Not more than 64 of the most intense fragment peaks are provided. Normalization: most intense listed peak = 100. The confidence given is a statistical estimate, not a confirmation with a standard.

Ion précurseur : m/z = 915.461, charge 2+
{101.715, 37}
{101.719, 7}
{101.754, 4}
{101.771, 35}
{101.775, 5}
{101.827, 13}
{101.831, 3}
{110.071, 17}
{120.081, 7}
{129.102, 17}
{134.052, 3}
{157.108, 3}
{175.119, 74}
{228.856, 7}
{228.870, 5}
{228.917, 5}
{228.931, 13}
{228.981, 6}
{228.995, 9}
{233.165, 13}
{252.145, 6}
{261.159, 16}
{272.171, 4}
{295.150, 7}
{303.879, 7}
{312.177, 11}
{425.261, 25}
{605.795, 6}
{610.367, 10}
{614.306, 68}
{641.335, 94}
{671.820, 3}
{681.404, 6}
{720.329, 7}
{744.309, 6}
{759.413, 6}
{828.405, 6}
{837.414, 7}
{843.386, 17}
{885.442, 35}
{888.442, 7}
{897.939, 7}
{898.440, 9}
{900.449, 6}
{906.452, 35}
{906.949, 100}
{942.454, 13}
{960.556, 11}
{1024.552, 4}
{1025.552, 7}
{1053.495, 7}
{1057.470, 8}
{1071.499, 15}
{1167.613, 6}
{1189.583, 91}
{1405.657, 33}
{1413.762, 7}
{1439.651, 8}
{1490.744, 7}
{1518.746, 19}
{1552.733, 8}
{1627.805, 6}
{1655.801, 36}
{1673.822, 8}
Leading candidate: FIINDREVSDSEIHR
Chance of being right: 99%
Molecular formula: C78H124N24O27 | Protein match: Myomesin-2 (MYOM2, P54296) | Residues: 1049-1063 | Precursor neutral mass: 1828.907 Da | Residues the ladder does not order: F1-I2, I3-N4, S9-D10, S11-E12
Explained peaks: 110.07 is H immonium, 120.08 is F immonium, 157.11 is y1-H2O, 175.12 is y1, 233.17 is a2, 261.16 is b2, 295.15 is y2-NH3, 312.18 is y2, 425.26 is y3, 605.80 is y10-NH3^2+, 614.31 is y10^2+, 641.34 is y5, 671.82 is y11^2+, 720.33 is y12-NH3^2+, 759.41 is b6, 828.41 is b14^2+, 843.39 is y7, 906.45 is prec-H2O^2+, 906.95 is prec-NH3^2+, 942.45 is y8, 1053.50 is y9-H2O, 1071.50 is y9, 1189.58 is b10, 1405.66 is b12, 1439.65 is y12-NH3, 1490.74 is a13, 1518.75 is b13, 1552.73 is y13-NH3, 1627.81 is a14, 1655.80 is b14

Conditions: The sample material stems from Homo sapiens. Experimental condition: material: right atrium biopsy; clinical group: mitral valve regurgitation; fraction: 4. Proteins were cut into peptides with trypsin. Spectra from Q Exactive, fragmentation method HCD.